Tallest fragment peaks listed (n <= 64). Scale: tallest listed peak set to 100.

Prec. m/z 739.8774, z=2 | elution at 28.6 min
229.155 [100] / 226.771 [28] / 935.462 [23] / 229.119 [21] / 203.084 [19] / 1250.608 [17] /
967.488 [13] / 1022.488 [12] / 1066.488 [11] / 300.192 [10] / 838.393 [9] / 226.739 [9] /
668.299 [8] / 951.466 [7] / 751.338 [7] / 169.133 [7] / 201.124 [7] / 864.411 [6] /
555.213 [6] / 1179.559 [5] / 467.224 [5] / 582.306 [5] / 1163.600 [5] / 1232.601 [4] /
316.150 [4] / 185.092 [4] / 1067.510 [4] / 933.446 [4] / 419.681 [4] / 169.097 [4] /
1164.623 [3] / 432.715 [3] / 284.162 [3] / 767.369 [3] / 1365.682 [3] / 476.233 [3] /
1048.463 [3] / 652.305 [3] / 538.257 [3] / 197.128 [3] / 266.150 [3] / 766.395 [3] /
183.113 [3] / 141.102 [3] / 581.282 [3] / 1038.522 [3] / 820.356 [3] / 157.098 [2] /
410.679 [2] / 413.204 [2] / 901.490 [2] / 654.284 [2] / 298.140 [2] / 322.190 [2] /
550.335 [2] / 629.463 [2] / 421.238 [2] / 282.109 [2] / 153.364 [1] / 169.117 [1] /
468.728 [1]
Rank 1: LDSPVSNSEHIAPL [confident]
Modifications: none; Elemental formula: C64H103N17O23; Precursor mass error: -0.7 ppm; Intensity explained: 58%; Bonds covered: 10 of 13; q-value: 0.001; Neutral mass: 1477.740 Da; Cleavage: one end was not made by the enzyme
Interpreted peaks:
141.10,internal AP-CO
157.10,internal SP-CO
169.10,internal AP
169.13,internal PV-CO
185.09,internal SP
197.13,internal PV
201.12,a2
229.12,b2
229.16,y2
266.15,internal SPV-H2O
284.16,internal SPV
298.14,b3-H2O
300.19,y3
316.15,b3
322.19,internal HIA
413.20,b4
467.22,internal SEHI
550.34,y5
581.28,b6-H2O
582.31,y11++
766.40,y7
967.49,y9
1048.46,b10-H2O
1066.49,b10
1163.60,y11
1179.56,b11
1232.60,b12-H2O
1250.61,b12
1365.68,y13

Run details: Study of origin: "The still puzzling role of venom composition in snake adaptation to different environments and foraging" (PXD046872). The sample: material: venom (pooled per species); extract: in-solution tryptic digest (FASP); setting: wild-caught, Amazon rainforest. Protein cleavage by trypsin. Instrument of acquisition: Orbitrap Exploris 480.